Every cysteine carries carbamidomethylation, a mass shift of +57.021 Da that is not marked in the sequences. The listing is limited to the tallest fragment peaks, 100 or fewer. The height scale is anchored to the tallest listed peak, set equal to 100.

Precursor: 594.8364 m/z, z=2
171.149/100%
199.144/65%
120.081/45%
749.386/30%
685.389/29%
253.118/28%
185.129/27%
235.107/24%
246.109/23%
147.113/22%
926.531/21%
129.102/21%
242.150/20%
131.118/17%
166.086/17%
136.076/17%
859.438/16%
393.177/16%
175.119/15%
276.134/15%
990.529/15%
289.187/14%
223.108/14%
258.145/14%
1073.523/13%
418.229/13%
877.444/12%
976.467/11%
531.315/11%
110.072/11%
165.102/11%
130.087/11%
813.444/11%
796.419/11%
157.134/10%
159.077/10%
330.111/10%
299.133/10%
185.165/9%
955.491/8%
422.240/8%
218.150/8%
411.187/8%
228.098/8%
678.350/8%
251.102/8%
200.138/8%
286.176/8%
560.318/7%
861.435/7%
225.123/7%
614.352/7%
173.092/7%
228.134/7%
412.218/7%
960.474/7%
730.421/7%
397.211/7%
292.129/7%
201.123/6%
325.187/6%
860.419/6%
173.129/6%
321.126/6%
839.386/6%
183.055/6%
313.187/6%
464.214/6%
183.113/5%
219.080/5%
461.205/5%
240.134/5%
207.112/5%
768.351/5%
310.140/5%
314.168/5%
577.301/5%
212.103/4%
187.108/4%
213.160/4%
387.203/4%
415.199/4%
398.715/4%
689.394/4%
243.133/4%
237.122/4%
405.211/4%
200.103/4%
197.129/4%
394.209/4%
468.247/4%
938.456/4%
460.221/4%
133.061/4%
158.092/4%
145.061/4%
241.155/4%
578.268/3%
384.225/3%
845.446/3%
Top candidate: VVLQAM[+15.9949]IEAAK
Estimated confidence: 50%
Also possible: VVLQAM[+15.9949]LEAAK (prob. 50%)
Leucine and isoleucine cannot be told apart here.
Fragment annotation for the leading candidate: 129.10 (y1-H2O) | 130.09 (y1-NH3) | 147.11 (y1) | 171.15 (a2) | 199.14 (b2) | 200.14 (y2-H2O) | 201.12 (y2-NH3) | 218.15 (y2) | 289.19 (y3) | 313.19 (int(LQA)) | 314.17 (int(IEA)) | 418.23 (y4) | 460.22 (int(LQAM[+15.9949])) | 461.21 (int(AM[+15.9949]IE)) | 531.32 (y5) | 614.35 (y6-CH4SO) | 678.35 (y6) | 685.39 (y7-CH4SO) | 749.39 (y7) | 813.44 (y8-CH4SO) | 859.44 (y8-H2O) | 860.42 (y8-NH3) | 877.44 (y8) | 926.53 (y9-CH4SO) | 990.53 (y9)

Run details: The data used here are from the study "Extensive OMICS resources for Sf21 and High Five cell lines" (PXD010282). Organisms in this study: Spodoptera frugiperda and Trichoplusia ni. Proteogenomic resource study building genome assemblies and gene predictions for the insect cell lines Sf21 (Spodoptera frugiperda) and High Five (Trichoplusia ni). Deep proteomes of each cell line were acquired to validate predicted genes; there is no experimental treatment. Recorded for this sample: strain: Sf21; material: cells; extract: tryptic peptides, high pH reversed-phase prefractionated; method: MaxQuant Andromeda peak list, HCD FTMS. enzyme=trypsin. Fragment m/z values are singly charged equivalents where a charge could be assigned, and as recorded otherwise.